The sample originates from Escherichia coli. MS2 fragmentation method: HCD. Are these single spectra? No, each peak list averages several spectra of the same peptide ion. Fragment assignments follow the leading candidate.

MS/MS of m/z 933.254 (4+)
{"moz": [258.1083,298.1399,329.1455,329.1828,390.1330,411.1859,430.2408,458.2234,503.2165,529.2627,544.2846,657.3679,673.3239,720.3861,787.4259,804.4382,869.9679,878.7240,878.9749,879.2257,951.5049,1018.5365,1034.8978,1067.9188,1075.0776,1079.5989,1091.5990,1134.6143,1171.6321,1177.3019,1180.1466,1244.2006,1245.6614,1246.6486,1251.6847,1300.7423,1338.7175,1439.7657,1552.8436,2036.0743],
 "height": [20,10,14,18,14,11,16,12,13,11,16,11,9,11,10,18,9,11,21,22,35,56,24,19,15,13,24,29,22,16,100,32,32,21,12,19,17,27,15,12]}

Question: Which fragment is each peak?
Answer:
m/z 430.2408: y4+
m/z 544.2846: y5+
m/z 657.3679: y6+
m/z 804.4382: y7+
m/z 951.5049: y8+
m/z 1079.5989: y9+
m/z 1251.6847: y11+
m/z 1338.7175: y12+
m/z 1439.7657: y13+
m/z 720.3861: y13++
m/z 1552.8436: y14+
m/z 869.9679: y15++
m/z 2036.0743: y18+
m/z 1018.5365: y18++
m/z 1075.0776: y19++
m/z 1180.1466: y21++
m/z 1244.2006: y22++
m/z 1300.7423: y23++
m/z 1034.8978: y27+++
m/z 1067.9188: y28+++
m/z 1091.5990: y29+++
m/z 1134.6143: y30+++
m/z 1177.3019: y31+++
m/z 329.1828: b3+
m/z 458.2234: b4+
m/z 529.2627: b5+
m/z 1171.6321: y21-NH3++
m/z 258.1083: internal QE
m/z 298.1399: internal PAE
m/z 329.1455: internal QEA
m/z 390.1330: internal MEE
m/z 503.2165: internal MEEI

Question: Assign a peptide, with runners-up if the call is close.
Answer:
  SLQEAVMEEIIKPILPAEWLTSATKFFINPTGR [0.99]

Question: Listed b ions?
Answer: b3, b4 and b5.